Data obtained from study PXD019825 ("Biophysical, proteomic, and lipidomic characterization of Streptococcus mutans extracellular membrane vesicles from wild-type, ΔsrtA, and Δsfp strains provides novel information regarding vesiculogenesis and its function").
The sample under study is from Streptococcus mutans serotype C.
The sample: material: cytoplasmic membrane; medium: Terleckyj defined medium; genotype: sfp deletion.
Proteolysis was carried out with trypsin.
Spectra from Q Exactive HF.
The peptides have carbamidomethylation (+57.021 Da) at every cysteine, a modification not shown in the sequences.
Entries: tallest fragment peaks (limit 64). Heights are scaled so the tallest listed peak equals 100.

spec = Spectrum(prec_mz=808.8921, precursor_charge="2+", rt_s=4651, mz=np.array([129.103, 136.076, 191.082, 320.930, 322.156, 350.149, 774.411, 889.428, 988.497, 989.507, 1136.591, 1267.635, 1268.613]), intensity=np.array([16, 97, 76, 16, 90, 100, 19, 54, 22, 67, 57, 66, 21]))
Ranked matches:
* YWMFDVNDKLASK, probability 90%
Intensity explained: 70%
Backbone bonds with an ion: 3 of 12
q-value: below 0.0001
Protein match: DUF4430 domain-containing protein (IGS65_004505, A0AAX1K5N0)
Species: Streptococcus mutans
Measured neutral mass: 1615.770 Da
Fragment annotation:
mz,ion
129.103,y1-H2O
136.076,imm. Y
322.156,a2
350.149,b2
989.507,y9
1136.591,y10
1267.635,y11